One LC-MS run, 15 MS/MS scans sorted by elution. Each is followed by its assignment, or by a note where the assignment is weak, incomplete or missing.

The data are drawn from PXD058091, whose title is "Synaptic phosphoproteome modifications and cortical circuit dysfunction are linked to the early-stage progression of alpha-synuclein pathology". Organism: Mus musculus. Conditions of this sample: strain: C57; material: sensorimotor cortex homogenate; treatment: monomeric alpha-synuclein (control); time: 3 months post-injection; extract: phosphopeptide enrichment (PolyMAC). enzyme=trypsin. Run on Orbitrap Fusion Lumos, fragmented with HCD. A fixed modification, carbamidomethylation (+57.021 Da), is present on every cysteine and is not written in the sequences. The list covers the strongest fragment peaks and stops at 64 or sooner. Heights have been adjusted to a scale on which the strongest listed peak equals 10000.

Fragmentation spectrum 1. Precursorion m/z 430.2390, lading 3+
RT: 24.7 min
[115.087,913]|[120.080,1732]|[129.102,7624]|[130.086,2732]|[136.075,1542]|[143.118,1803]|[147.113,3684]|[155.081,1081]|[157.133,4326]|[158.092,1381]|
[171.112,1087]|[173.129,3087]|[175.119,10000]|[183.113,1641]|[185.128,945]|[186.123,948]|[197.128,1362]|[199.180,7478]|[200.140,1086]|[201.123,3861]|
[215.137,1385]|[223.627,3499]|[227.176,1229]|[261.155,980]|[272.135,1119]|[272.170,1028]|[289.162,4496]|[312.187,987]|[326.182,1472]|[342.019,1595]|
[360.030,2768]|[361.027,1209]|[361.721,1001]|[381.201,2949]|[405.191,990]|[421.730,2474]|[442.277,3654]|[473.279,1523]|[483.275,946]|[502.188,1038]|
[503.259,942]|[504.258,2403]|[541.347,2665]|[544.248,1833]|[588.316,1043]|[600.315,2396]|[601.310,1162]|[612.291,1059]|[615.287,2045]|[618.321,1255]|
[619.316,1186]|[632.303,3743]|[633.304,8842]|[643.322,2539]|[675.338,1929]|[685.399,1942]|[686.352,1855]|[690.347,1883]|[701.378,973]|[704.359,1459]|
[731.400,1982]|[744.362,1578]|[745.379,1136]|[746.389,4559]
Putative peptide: LFQPKATSSGPR
Assignment confidence: 75%
Other possibilities: none of these 25%
Interpreted peaks:
ion	m/z
y1+	175.119
b6+	685.399
y7+	675.338
immonium F	120.080
y1-NH3+	158.092
y11++	588.316
y2+	272.170
b2+	261.155
y5+	503.259

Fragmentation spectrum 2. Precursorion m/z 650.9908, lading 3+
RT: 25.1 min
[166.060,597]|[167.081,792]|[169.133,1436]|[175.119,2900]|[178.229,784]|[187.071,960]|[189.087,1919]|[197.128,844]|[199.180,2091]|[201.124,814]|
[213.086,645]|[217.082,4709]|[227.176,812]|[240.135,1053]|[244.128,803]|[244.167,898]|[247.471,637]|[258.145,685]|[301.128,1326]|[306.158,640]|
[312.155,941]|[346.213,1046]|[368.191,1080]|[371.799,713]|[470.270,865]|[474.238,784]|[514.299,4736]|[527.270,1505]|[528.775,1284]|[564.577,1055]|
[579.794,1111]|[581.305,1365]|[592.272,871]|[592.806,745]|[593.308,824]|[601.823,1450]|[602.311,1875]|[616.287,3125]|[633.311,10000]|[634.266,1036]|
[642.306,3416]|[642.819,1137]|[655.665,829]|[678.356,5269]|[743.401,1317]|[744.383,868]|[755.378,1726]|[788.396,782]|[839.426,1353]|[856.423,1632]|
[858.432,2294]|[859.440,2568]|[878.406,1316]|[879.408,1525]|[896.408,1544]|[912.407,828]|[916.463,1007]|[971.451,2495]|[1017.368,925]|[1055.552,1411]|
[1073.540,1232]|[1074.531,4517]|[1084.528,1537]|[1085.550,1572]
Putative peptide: unassigned

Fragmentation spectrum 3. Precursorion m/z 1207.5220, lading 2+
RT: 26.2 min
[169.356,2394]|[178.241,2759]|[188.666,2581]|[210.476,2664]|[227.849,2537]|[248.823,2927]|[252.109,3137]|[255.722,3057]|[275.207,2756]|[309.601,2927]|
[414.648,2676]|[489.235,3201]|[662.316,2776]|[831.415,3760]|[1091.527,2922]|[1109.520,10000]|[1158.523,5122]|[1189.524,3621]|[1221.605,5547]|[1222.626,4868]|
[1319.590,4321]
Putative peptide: none found

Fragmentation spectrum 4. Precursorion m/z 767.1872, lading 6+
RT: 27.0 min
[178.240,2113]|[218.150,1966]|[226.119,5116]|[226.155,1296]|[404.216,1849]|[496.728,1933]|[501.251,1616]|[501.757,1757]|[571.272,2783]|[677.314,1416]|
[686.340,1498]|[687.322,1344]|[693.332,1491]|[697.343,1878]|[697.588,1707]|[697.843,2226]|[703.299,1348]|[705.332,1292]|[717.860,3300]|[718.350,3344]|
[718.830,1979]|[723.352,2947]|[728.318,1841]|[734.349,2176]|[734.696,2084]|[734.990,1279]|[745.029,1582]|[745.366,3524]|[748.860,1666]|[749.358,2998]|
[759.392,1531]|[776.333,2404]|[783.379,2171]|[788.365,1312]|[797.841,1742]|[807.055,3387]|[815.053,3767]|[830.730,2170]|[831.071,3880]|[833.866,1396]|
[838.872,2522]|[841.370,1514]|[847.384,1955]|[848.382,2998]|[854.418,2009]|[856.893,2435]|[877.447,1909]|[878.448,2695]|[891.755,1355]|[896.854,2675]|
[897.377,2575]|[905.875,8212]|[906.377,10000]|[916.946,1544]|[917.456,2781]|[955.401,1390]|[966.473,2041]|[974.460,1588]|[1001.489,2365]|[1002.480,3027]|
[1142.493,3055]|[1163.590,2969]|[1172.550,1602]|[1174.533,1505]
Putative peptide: no reliable match

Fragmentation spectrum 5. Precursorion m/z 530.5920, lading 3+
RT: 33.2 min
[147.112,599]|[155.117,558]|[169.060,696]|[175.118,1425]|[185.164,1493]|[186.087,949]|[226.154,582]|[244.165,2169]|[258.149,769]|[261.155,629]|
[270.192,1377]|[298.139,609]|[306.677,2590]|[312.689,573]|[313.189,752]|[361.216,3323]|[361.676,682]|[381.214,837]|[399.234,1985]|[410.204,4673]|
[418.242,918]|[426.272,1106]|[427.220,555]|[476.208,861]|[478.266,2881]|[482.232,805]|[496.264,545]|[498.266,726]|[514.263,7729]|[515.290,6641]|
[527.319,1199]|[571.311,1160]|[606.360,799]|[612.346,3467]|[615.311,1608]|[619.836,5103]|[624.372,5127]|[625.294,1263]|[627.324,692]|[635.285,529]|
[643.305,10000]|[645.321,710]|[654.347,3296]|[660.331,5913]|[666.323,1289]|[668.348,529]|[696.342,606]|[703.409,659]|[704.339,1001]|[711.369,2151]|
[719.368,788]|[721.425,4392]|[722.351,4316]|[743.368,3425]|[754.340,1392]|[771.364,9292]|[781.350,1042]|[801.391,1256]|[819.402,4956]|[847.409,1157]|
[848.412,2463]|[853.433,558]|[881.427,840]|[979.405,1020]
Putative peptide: RLEDEQPPTLS[Phospho]PK
Assignment confidence: 98%
Other possibilities: nothing close
Elemental formula: C65H109N18O26P
Theoretical neutral mass: 1588.7498 Da
Bonds covered: 9 of 12
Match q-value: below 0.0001
Protein: Calcium-activated potassium channel subunit alpha-1 (Kcnma1, Q08460)
Interpreted peaks:
ion	m/z
b5+	643.305
b6+	771.364
b4+	514.263
y6-H3PO4+	624.372
y7+	819.402
y7++	410.204
y7-H3PO4+	721.425
y6+	722.351
a6+	743.368
y7-H3PO4++	361.216
y2+	244.165
b3+	399.234
a5+	615.311
b6-NH3+	754.340
b2+	270.192
y5+	625.294
y7-H2O+	801.391
y5-H3PO4+	527.319
y4-H3PO4+	426.272
y6-H2O+	704.339
y3-H3PO4+	313.189
y6++	361.676
y1+	147.112
y2-H2O+	226.154
y6-H3PO4++	312.689
y12-H3PO4++	668.348

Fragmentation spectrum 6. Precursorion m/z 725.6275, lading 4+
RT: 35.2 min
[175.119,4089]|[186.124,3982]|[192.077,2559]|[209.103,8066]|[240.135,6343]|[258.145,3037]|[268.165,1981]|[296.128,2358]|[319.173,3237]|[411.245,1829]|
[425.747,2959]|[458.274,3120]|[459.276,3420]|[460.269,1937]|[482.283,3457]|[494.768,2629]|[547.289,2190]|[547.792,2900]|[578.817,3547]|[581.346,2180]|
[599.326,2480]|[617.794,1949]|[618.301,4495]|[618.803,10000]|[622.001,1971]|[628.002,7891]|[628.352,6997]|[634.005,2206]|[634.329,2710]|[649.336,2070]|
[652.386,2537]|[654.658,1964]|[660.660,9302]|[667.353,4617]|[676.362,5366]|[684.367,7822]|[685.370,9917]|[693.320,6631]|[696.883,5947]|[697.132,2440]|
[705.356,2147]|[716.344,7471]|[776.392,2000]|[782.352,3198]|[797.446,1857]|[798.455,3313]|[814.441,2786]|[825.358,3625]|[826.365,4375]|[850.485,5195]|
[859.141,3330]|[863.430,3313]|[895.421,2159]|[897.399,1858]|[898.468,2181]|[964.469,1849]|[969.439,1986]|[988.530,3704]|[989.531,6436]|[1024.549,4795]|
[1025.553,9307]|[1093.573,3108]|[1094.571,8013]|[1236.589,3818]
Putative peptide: AHSAQIAKPIRPGHY[Phospho]PASSPTAVHAVR
Assignment confidence: 60%
Other possibilities: AHSAQIAKPIRPGHYPASS[Phospho]PTAVHAVR 10%; AHS[Phospho]AQIAKPIRPGHYPASSPTAVHAVR 10%; none of these 20%
Positional isomers that this scan does not fully resolve.
Interpreted peaks, assuming the first:
ion	m/z
b2+	209.103
b20+++	716.344
y8+	850.485
y10+	1024.549
y1+	175.119
y4+	482.283
y8++	425.747
y6+	652.386
y5+	581.346

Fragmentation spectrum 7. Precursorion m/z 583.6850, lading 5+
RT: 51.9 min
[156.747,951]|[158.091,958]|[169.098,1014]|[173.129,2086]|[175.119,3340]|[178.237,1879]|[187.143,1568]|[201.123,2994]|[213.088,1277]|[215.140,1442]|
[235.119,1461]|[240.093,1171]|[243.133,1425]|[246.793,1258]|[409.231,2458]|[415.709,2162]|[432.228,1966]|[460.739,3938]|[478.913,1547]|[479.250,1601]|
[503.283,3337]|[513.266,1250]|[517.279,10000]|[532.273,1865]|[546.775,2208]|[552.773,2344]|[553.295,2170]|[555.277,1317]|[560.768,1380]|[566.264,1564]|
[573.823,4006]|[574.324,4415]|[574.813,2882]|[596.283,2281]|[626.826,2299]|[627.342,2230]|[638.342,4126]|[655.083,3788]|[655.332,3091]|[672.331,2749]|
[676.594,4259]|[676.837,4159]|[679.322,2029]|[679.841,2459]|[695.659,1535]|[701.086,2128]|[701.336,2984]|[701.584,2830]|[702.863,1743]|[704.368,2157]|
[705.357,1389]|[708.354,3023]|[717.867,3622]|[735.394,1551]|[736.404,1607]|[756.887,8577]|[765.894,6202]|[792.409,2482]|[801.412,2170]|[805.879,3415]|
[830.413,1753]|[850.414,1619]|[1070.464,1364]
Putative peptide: unidentified

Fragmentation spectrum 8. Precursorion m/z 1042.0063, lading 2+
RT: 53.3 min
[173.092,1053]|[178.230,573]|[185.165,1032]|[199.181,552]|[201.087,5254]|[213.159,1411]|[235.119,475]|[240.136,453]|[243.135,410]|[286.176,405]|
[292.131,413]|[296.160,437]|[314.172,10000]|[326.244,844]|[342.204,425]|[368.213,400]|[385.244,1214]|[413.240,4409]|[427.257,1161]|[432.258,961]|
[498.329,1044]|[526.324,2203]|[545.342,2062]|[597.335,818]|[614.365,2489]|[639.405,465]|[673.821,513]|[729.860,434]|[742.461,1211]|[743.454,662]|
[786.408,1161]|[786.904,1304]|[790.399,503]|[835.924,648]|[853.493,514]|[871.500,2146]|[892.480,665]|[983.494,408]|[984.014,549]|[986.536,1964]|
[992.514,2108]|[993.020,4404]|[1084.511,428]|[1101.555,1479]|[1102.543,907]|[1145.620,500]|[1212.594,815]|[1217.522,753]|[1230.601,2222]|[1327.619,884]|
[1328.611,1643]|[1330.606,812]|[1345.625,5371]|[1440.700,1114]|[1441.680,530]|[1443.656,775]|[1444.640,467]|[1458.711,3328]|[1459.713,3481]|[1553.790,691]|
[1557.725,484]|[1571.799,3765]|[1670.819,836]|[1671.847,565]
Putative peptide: AELVLIDEDDEKS[Phospho]LREK via the M+1 peak
Assignment confidence: 90%
Other possibilities: nothing close
Elemental formula: C85H145N22O36P
Theoretical neutral mass: 2080.9929 Da
Bonds covered: 8 of 16
Interpreted peaks:
ion	m/z
b3+	314.172
y11-H3PO4+	1345.625
b2+	201.087
b4+	413.240
prec-H3PO4++ isotope	993.020
y13-H3PO4+	1571.799
y12-H3PO4+ isotope	1459.713
y12-H3PO4+	1458.711
y5-H3PO4+	614.365
y10-H3PO4+	1230.601
b5+	526.324
y7-H3PO4+	871.500
prec-H3PO4++	992.514
y4+	545.342
y8-H3PO4+	986.536
y9-H3PO4+	1101.555
internal LV	213.159
y13-H3PO4++ isotope	786.904
a4+	385.244
y6-H3PO4+	742.461
y13-H3PO4++	786.408
a2+	173.092
a5+	498.329
internal LV-CO	185.165
y3+	432.258
internal LVL	326.244
y15-H3PO4++	892.480
b6+	639.405
b3-H2O+	296.160
y12-H3PO4++	729.860
y8+	1084.511
internal ELV	342.204
internal EL	243.135
a3+	286.176

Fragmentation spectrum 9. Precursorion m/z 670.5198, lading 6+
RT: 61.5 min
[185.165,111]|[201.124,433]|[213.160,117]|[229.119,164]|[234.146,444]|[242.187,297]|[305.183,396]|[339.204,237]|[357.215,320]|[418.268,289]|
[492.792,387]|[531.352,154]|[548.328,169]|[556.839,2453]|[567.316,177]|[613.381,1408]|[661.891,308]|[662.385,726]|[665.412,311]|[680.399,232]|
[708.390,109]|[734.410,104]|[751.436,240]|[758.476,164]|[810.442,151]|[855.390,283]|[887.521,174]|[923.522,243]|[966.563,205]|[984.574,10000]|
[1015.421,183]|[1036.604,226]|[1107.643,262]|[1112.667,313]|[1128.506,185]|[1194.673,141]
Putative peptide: QPPAALIKPASS[Phospho]PPSQSASPVKPPSPGT[Phospho]PALHVPAKPPR
Assignment confidence: 10%
Other possibilities: QPPAALIKPASSPPSQSAS[Phospho]PVKPPSPGT[Phospho]PALHVPAKPPR 10%; QPPAALIKPASSPPSQSASPVKPPS[Phospho]PGT[Phospho]PALHVPAKPPR 5%; QPPAALIKPASS[Phospho]PPSQSASPVKPPS[Phospho]PGTPALHVPAKPPR 5%; none of these 70%
Positional isomers that this scan does not fully resolve.
Interpreted peaks, assuming the first:
ion	m/z
y6+	665.412
y13-H3PO4++	661.891
y20+++	708.390
Probable co-eluting peptide: DLKPENLLLASK, charge 2, m/z 670.89; its peaks: b2+ 229.119, y2+ 234.146, y3+ 305.183, b3+ 357.215, y4+ 418.268, y5+ 531.352, y7+ 758.476, y8+ 887.521, b8+ 923.522, y9+ 984.574, b9+ 1036.604, b10+ 1107.643, y10+ 1112.667, b11+ 1194.673

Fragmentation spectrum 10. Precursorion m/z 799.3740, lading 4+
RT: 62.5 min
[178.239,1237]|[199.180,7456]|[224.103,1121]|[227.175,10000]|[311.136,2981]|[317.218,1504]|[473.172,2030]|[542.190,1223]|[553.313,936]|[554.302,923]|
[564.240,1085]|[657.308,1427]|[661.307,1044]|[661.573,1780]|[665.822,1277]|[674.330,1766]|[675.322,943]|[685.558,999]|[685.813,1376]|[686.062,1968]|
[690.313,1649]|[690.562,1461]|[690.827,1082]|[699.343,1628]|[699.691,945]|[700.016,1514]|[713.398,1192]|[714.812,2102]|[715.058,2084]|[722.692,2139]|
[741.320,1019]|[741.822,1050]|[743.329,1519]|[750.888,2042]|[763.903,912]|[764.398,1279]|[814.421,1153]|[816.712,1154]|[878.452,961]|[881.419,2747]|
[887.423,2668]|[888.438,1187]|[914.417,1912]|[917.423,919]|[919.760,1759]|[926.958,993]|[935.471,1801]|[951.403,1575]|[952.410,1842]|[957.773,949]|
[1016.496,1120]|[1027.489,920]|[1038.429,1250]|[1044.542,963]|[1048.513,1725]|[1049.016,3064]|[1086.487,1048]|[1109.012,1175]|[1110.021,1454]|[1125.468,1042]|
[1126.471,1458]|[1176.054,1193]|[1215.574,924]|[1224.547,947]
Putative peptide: LLLPGSS[Phospho]PSS[Phospho]PEDEVKDREGEVTASHGLK
Assignment confidence: 45%
Other possibilities: LLLPGS[Phospho]S[Phospho]PSSPEDEVKDREGEVTASHGLK 15%; LLLPGS[Phospho]SPSS[Phospho]PEDEVKDREGEVTASHGLK 10%; LLLPGSS[Phospho]PS[Phospho]SPEDEVKDREGEVTASHGLK 10%; none of these 20%
Positional isomers that this scan does not fully resolve.
Interpreted peaks, assuming the first:
ion	m/z
b2+	227.175
a2+	199.180
y19++ isotope	1049.016
b25+++	914.417
y26+++	952.410
y17++	935.471
y19++	1048.513
y19+++	699.343
y3+	317.218
y14++ isotope	764.398
y7+	713.398
y17-NH3++	926.958
y14++	763.903

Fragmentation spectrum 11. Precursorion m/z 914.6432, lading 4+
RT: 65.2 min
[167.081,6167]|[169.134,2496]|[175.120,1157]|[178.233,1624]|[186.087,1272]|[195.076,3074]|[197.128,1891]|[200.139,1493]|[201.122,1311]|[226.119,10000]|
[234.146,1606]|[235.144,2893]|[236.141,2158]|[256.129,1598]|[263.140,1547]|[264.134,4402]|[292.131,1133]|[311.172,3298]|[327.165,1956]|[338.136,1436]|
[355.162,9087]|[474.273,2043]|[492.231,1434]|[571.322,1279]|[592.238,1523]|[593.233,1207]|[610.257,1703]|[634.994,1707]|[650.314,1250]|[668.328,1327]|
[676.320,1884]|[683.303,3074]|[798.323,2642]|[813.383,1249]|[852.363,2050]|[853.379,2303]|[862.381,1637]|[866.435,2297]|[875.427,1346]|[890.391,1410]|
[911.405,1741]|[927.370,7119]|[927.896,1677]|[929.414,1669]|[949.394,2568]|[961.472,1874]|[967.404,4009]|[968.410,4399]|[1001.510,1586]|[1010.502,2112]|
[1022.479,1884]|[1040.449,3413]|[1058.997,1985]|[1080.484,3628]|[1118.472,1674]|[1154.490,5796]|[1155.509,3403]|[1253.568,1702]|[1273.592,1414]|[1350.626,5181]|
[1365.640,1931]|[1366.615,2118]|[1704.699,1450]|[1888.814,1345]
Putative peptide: unassigned

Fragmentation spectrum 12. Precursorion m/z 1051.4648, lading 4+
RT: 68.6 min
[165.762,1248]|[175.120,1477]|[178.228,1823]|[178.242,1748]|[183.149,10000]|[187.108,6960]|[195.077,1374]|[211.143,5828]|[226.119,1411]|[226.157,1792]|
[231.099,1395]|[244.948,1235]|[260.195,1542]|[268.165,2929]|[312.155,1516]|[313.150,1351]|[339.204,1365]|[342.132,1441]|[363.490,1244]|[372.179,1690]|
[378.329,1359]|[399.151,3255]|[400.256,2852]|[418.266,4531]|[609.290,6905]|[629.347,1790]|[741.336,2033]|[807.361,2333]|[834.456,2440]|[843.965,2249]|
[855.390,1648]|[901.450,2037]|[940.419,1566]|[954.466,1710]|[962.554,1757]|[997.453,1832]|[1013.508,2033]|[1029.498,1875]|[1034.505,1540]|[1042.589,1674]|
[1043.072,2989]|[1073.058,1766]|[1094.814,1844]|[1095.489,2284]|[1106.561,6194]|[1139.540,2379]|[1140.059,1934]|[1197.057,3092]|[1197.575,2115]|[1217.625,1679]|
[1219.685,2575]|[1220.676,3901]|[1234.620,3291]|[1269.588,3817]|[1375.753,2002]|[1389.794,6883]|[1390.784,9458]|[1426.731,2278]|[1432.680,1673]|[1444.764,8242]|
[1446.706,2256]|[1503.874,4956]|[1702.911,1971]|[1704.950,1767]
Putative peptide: DVPLGPEDPKEEDGSFDYS[Phospho]DEDNKPLQGSQTSLDGTIK
Assignment confidence: 75%
Other possibilities: DVPLGPEDPKEEDGSFDY[Phospho]SDEDNKPLQGSQTSLDGTIK 10%; none of these 15%
Positional isomers that this scan does not fully resolve.
Protein: Neurofascin (Nfasc, Q810U3)
Interpreted peaks, assuming the first:
ion	m/z
y14+	1444.764
a2+	187.108
internal PLGPED	609.290
y11+	1106.561
y4+	418.266
y12+	1234.620
internal GPED	399.151
y22-H3PO4++	1197.057
internal PLG	268.165
y4-H2O+	400.256
y8+	834.456
y21-H3PO4++	1139.540
y14-H2O+	1426.731
y16++	843.965
y6-NH3+	629.347
y2+	260.195
b3+	312.155
internal PED	342.132
internal PLQ	339.204

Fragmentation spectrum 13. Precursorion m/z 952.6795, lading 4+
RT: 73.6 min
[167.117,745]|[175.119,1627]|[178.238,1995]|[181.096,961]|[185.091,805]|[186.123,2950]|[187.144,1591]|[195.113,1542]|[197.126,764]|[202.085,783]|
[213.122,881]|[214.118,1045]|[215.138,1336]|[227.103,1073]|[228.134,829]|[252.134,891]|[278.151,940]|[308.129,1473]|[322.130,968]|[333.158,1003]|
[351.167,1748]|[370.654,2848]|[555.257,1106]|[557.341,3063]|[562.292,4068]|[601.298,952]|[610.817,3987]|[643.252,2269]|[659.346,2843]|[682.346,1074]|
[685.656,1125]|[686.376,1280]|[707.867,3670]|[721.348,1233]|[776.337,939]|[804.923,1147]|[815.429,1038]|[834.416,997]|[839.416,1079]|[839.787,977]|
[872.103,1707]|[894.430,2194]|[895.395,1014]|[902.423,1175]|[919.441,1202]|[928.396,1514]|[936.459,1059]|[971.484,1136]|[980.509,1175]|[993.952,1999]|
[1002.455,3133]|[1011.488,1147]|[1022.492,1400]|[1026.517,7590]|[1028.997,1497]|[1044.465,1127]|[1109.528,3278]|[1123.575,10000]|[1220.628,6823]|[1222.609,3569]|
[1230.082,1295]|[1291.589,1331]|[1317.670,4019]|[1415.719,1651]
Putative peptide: TLGSQSFNTSDSTMLT[Phospho]PPSS[Phospho]PPPPPPPNEEPATLR
Assignment confidence: 20%
Other possibilities: TLGSQSFNTS[Phospho]DSTMLTPPSS[Phospho]PPPPPPPNEEPATLR 10%; TLGSQSFNTSDS[Phospho]TMLTPPSS[Phospho]PPPPPPPNEEPATLR 10%; TLGSQSFNTSDST[Phospho]MLTPPSS[Phospho]PPPPPPPNEEPATLR 5%; none of these 55%
Positional isomers that this scan does not fully resolve.
Interpreted peaks, assuming the first:
ion	m/z
y10+	1123.575
y9+	1026.517
y11+	1220.628
y10++	562.292
y12+	1317.670
y11++	610.817
y13++	707.867
y5+	557.341
y3-H2O++	186.123
y12++	659.346
internal PPSS[Phospho]PP	643.252
y1+	175.119
a2+	187.144
internal PP	195.113
y19++	1028.997
b2+	215.138
y6+	686.376
b7+	721.348
y15++	804.923
internal EP	227.103
b9+	936.459
y7+	815.429
internal PS	185.091
b2-H2O+	197.126
internal PP-CO	167.117

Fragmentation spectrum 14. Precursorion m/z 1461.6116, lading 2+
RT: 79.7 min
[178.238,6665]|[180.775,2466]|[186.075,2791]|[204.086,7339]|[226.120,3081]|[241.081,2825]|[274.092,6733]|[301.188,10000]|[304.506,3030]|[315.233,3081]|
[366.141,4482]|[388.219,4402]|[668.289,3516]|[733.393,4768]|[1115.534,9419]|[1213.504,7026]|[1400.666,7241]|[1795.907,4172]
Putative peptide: GYSYFTGSSPPLS[Phospho]PSTPSES[Phospho]PTFSPGK
Assignment confidence: 25%
Other possibilities: GYSYFTGSS[Phospho]PPLSPSTPSES[Phospho]PTFSPGK 15%; none of these 60%
Positional isomers that this scan does not fully resolve.
Interpreted peaks, assuming the first:
ion	m/z
y3+	301.188
y11-H3PO4+	1115.534
y14-H3PO4+	1400.666
y11+	1213.504
y7+	733.393
y4+	388.219

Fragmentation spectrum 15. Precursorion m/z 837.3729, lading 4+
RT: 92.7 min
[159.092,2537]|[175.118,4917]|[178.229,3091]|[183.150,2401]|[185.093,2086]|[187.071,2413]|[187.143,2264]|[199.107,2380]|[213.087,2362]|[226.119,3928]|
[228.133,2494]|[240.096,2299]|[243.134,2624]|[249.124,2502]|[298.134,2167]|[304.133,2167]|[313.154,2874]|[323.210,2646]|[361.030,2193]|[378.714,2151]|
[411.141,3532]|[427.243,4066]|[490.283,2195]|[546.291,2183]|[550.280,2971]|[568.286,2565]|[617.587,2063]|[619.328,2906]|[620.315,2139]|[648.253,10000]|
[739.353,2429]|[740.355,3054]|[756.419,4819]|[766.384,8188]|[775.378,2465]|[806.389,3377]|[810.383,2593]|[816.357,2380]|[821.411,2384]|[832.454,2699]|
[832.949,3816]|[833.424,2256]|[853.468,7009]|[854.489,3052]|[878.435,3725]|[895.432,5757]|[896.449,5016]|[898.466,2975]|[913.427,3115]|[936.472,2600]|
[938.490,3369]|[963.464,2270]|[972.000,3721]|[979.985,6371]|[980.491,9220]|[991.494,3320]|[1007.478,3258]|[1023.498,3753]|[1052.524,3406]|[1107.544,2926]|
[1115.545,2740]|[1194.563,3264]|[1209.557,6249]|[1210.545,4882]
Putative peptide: SRS[Phospho]PGTPAGEGSGS[Phospho]PPKWQIGEQEFEALMR
Assignment confidence: 35%
Other possibilities: SRS[Phospho]PGT[Phospho]PAGEGSGSPPKWQIGEQEFEALMR 15%; SRS[Phospho]PGTPAGEGS[Phospho]GSPPKWQIGEQEFEALMR 10%; S[Phospho]RSPGTPAGEGSGS[Phospho]PPKWQIGEQEFEALMR 10%; none of these 30%
Positional isomers that this scan does not fully resolve.
Interpreted peaks, assuming the first:
ion	m/z
b6-H2O+	648.253
y16++ isotope	980.491
y6+	766.384
y16++	979.985
y10+	1209.557
y7+	895.432
y1+	175.118
internal PAG	226.119
y8+	1023.498
b3+	411.141
y5+	619.328
internal PPK	323.210
y13-NH3++	810.383
b6-H3PO4+	568.286
immonium W	159.092
y4+	490.283